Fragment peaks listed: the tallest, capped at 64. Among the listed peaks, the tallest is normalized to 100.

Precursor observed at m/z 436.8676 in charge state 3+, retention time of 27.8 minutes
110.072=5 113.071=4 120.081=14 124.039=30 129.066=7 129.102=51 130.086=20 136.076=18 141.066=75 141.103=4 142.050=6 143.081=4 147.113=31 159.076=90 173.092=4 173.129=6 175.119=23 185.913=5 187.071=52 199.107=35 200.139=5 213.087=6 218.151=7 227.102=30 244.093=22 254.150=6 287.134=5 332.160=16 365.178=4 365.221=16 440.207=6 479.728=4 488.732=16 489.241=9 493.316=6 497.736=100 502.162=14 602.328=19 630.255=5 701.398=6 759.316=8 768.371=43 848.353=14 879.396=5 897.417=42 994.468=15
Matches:
1) GEGAPEC[+57.0215]DKFAK: 99%
Elemental formula: C55H85N15O20S; Monoisotopic mass: 1307.5816 Da; Precursor mass error: -0.5 ppm; Matched intensity: 69%; Order taken from the database: G1-E2, C7-D8
Peak assignments:
110.072=5[unassigned] 113.071=4[unassigned] 120.081=14[F immonium] 124.039=30[unassigned] 129.066=7[internal-GA] 129.102=51[y1-H2O+] 130.086=20[y1-NH3+] 136.076=18[unassigned] 141.066=75[unassigned] 141.103=4[unassigned] 142.050=6[unassigned] 143.081=4[unassigned] 147.113=31[y1+] 159.076=90[a2+] 173.092=4[unassigned] 173.129=6[unassigned] 175.119=23[unassigned] 185.913=5[unassigned] 187.071=52[b2+] 199.107=35[internal-PE-CO] 200.139=5[y2-H2O+] 213.087=6[unassigned] 218.151=7[y2+] 227.102=30[internal-PE] 244.093=22[b3+] 254.150=6[unassigned] 287.134=5[unassigned] 332.160=16[unassigned] 365.178=4[unassigned] 365.221=16[y3+] 440.207=6[y7-H2O++] 479.728=4[unassigned] 488.732=16[y8-H2O++] 489.241=9[unassigned] 493.316=6[y4+] 497.736=100[y8++] 502.162=14[internal-PEC[+57.0215]D] 602.328=19[unassigned] 630.255=5[internal-PEC[+57.0215]DK] 701.398=6[unassigned] 759.316=8[unassigned] 768.371=43[y6+] 848.353=14[unassigned] 879.396=5[y7-H2O+] 897.417=42[y7+] 994.468=15[y8+]

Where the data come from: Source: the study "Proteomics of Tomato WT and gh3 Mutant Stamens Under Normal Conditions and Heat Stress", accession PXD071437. The analysed material came from Solanum lycopersicum. Proteins were cut into peptides with trypsin. MS/MS acquired on Q Exactive.